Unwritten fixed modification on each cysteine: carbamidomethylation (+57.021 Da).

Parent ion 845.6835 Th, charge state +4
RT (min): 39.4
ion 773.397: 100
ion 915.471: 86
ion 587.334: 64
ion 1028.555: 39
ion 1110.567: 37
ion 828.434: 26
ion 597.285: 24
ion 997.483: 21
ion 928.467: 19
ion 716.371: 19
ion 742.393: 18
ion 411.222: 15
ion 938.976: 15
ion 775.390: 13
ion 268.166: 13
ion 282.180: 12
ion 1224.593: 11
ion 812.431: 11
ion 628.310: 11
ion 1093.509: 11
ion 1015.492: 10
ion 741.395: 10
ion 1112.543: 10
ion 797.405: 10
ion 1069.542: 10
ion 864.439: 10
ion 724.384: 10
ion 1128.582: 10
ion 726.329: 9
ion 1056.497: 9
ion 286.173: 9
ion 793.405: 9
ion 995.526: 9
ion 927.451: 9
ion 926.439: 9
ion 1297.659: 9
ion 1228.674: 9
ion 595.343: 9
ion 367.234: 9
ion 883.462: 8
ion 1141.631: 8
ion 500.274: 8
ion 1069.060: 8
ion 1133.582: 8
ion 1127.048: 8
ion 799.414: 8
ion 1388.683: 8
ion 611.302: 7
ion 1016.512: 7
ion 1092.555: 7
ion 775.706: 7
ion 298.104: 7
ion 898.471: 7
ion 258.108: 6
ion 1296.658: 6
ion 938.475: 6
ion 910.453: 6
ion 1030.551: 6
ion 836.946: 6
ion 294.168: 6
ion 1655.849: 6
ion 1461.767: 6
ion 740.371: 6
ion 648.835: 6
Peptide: AITVDLEGESLPAIEGEPVACSLIAAGEPMLAR [0.99]
Modifications: only the fixed ones
Chemical formula: C146H243N37O50S2
Calculated monoisotopic mass: 3378.7051 Da
Bonds covered: 17 of 32
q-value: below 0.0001
Protein: FAD-dependent oxidoreductase (HNV28_32745, A0A7Y4IQB0)
Neutral mass: 3378.705 Da
Peak assignments:
258.11  int. AGE
268.17  b(3)-H2O
282.18  int. LPA
286.17  b(3)
294.17  y(5)(2+)
367.23  b(4)-H2O
411.22  int. PAIE
500.27  b(5)
587.33  y(5)
595.34  b(6)-H2O
597.29  int. PAIEGE
628.31  int. PVACSL
716.37  y(6)
724.38  b(7)-H2O
742.39  b(7)
773.40  y(7)
799.41  b(8)
828.43  y(16)(2+)
910.45  b(9)-H2O
915.47  y(9)
928.47  b(9)
997.48  b(10)-H2O
1015.49  b(10)
1028.56  y(10)
1069.06  y(21)-H2O(2+)
1069.54  y(21)-NH3(2+)
1110.57  b(11)-H2O
1128.58  b(11)
1141.63  y(11)
1228.67  y(12)
1296.66  b(13)
1297.66  b(13) 13C
1388.68  y(13)
1655.85  y(16)

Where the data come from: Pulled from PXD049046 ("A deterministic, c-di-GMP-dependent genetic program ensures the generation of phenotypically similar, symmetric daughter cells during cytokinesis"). Sample: Myxococcus xanthus. Recorded for this sample: material: cells; treatment: biotin 100 µM and cephalexin 35 µg/ml; time: 4 h; medium: 1% CTT liquid medium; extract: streptavidin enrichment of biotinylated proteins, on-bead tryptic digest. Protein cleavage by trypsin. Spectra from Orbitrap Exploris 480, fragmentation method HCD.